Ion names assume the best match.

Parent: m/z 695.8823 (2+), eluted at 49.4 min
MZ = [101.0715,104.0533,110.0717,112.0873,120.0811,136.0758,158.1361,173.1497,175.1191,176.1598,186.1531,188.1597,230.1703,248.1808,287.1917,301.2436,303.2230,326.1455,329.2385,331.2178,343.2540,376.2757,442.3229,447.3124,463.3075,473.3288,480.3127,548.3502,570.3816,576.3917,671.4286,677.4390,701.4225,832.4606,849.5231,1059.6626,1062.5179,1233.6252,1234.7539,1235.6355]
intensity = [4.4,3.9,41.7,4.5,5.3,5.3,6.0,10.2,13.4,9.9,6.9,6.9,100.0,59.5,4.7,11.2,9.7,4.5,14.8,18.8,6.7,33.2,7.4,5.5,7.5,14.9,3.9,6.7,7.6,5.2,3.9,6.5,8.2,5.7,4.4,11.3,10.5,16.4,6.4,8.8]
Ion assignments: 175.1191 (y1 +R); 1062.5179 (y9); 329.2385 (b1 +(+229.16)-V); 442.3229 (b2 +L); 570.3816 (b3 +Q); 701.4225 (b4 +M); 832.4606 (b5 +M); 301.2436 (a1); 101.0715 (Imm-Q); 104.0533 (Imm-M); 112.0873 (Imm-R-NH3); 230.1703 (cleaved tag)
Hits:
1. (+229.16)-VLQMMQAGQR	99%
Formula: C55[13C]4H104N17[15N]O16S2 | Calculated monoisotopic mass: 1389.7424 Da | Bond coverage: 6 of 9 | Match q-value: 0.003 | Organism: Mus musculus | Cleavage: one end was not made by the enzyme | Residues the ladder does not order: Q6-Q9

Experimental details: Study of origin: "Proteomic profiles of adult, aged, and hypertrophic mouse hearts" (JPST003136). The sample originates from Mus musculus. Left ventricles homogenized and sonicated, trypsin digested, TMT 10-plex labelled, high-pH reversed-phase fractionated; nanoLC on Easy-nLC, 120 min gradient, Q-Exactive HF DDA top 15. Recorded for this sample: strain: C57BL/6J; material: heart left ventricle. The sample was digested using trypsin. Fragmentation technique: HCD.